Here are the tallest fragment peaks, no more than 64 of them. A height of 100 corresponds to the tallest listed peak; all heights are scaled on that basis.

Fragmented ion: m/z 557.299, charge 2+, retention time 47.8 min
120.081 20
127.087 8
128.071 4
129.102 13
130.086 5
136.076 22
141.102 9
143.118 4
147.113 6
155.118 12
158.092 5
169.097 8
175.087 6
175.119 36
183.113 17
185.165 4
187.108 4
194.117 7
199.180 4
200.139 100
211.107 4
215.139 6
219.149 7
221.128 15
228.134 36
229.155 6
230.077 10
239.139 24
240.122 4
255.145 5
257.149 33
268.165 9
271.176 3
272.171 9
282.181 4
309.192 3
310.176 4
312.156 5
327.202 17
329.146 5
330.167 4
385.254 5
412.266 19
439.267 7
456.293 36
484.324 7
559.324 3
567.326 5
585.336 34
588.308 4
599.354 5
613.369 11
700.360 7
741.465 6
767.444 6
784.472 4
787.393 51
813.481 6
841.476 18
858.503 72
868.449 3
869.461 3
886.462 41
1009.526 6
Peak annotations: y1 +R 175.119; y4 +PAL 456.293; y5 +E 585.336; y6 +D 700.360; y7 +S 787.393; y8 +V 886.462; b2 +NL 228.134; b3 +V 327.202; y1-NH3 158.092; y2-NH3 271.176; y4-NH3 439.267; y5-H2O 567.326; y8-H2O 868.449; b2-NH3 211.107; b3-H2O 309.192; b3-NH3 310.176; a2 200.139; PA-CO internal 141.102; PA internal 169.097; VS internal 187.108; PAL internal 282.181
Best candidate: NLVSDEPALR
Reliability: confident
Competing matches: none in contention
PTMs: none
Bonds covered: 6 of 9
Species: Salpingoeca rosetta
Precursor neutral mass: 1112.583 Da
Residues whose order the peaks leave open: N1-L2, P7-L9

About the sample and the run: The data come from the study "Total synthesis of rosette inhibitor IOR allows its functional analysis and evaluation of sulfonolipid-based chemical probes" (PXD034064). Protein cleavage by trypsin.